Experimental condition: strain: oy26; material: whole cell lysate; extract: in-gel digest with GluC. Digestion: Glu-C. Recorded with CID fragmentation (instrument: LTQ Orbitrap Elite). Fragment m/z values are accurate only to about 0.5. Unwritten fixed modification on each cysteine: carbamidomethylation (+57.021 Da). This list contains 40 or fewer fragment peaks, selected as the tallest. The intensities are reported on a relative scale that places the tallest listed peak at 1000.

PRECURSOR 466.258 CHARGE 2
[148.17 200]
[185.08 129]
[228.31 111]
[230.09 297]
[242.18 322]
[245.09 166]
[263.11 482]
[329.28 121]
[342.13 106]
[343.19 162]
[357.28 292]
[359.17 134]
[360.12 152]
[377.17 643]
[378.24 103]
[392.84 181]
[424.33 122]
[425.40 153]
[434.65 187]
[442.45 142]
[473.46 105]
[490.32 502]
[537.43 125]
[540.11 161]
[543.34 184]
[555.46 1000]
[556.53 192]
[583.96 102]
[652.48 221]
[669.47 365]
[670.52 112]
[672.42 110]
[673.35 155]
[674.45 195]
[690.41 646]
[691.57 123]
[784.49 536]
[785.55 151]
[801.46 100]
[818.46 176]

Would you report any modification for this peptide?
No.

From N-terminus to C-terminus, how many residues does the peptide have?
Length: 8 residues.

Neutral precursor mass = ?
In daltons, 930.501, from (m/z − 1.00728) × 2.

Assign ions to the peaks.
y1 at 148.17, y2 at 263.11, y3 at 377.17, y4 at 490.32, y6 at 690.41, y7 at 818.46, b2 at 242.18, b3 at 329.28, b4 at 442.45, b5 at 555.46, b6 at 669.47, b7 at 784.49, y2-18 at 245.09, y3-18 at 359.17, y3-17 at 360.12, y6-17 at 673.35, y7-17 at 801.46, b4-18 at 424.33, b4-17 at 425.40, b5-18 at 537.43, b6-17 at 652.48, y3 iso1 at 378.24, b5 iso1 at 556.53, b6 iso1 at 670.52, y6 iso1 at 691.57, b7 iso1 at 785.55

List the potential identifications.
LKSLLNDE - high, 99%